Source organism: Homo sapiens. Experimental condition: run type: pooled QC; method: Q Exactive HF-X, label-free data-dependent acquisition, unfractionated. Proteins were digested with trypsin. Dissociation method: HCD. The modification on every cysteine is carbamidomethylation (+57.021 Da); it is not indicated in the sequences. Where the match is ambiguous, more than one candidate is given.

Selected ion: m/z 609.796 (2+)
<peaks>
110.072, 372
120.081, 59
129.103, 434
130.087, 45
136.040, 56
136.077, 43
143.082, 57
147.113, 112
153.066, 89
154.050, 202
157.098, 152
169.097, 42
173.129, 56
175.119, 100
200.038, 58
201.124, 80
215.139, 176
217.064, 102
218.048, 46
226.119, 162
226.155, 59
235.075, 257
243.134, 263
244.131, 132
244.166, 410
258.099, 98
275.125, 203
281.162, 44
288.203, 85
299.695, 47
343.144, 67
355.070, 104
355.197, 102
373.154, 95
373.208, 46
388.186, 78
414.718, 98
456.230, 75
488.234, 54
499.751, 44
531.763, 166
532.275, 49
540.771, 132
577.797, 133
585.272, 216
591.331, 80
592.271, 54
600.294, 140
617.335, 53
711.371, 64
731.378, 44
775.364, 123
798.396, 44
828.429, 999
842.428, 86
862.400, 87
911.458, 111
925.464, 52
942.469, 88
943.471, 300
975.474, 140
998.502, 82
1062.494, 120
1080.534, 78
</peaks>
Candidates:
  GVSM[+15.9949]PNMLEPK, secure
Modified residues: oxidation on M4; Formula: C51H87N13O17S2; Intensity explained: 46%; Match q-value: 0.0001; From protein: Actin-binding LIM protein 1 (ABLIM1, O14639); Taxon: Homo sapiens; Neutral mass: 1217.577 Da
Annotation: a2 at 129.10, y1-NH3 at 130.09, y1 at 147.11, b2 at 157.10, b3-H2O at 226.12, y2-H2O at 226.16, b3 at 244.13, y2 at 244.17, internal PNM at 343.14, y3-H2O at 355.20, b4-H2O at 373.15, y3 at 373.21, y7++ at 414.72, internal PNML at 456.23, y8++ at 488.23, parent-CH4SO++ at 577.80, internal PNMLE at 585.27, y5 at 617.34, y6 at 731.38, y7 at 828.43, y8 at 975.47, y9-CH4SO at 998.50, y9 at 1062.49